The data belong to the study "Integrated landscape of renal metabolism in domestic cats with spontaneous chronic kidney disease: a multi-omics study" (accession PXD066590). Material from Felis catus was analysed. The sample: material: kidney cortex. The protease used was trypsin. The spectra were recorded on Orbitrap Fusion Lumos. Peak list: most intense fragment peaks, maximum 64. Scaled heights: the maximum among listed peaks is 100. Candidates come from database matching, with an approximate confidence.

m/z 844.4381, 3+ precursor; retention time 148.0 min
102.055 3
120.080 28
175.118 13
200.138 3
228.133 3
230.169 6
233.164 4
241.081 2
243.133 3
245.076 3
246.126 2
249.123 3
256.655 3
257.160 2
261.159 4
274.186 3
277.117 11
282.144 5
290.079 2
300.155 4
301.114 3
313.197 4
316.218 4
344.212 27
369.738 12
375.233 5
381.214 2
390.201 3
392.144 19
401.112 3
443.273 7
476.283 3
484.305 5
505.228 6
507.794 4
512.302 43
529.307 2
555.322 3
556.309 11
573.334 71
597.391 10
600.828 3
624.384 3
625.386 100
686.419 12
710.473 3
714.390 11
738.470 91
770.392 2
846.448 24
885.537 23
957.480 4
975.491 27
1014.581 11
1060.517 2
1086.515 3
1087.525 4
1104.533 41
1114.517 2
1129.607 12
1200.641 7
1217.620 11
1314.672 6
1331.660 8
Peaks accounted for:
| m/z | ion |
|---|---|
| 102.055 | imm. E |
| 120.080 | imm. F |
| 175.118 | y1 |
| 200.138 | int(NL-28) |
| 228.133 | int(NL) |
| 230.169 | intact tag |
| 233.164 | int(IF-28) |
| 243.133 | int(LE) |
| 245.076 | int(ED) |
| 249.123 | int(FE-28) |
| 257.160 | y2-17 |
| 261.159 | int(IF) |
| 274.186 | y2 |
| 277.117 | int(FE) |
| 282.144 | int(PTT-18) |
| 290.079 | int(EC(cam)) |
| 300.155 | int(PTT) |
| 301.114 | int(DAN) |
| 316.218 | a1 |
| 344.212 | b1 |
| 375.233 | y3 |
| 390.201 | int(IFE) |
| 392.144 | int(FED) |
| 476.283 | y4 |
| 484.305 | a3 |
| 505.228 | int(IFED) |
| 512.302 | b3 |
| 555.322 | y5-18 |
| 556.309 | y5-17 |
| 573.334 | y5 |
| 597.391 | a4 |
| 625.386 | b4 |
| 686.419 | y6 |
| 710.473 | a5 |
| 738.470 | b5 |
| 846.448 | y7 |
| 885.537 | b6 |
| 957.480 | y8-18 |
| 975.491 | y8 |
| 1014.581 | b7 |
| 1086.515 | y9-18 |
| 1087.525 | y9-18 13C |
| 1104.533 | y9 |
| 1129.607 | b8 |
| 1200.641 | b9 |
| 1217.620 | y10 |
| 1331.660 | y11 |
Assignment: (tmt)-NPAIIFEDANLEEC(cam)IPTTVR
Assignment confidence: 99%
Modified residues: a TMT 6/10/11-plex tag on the N-terminus and carbamidomethylation on C14
Chemical formula: C108[13C]4H180N27[15N]O36S
Mass error: -0.6 ppm
Backbone bonds with an ion: 18 of 19
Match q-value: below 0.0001
Protein's organism: Felis catus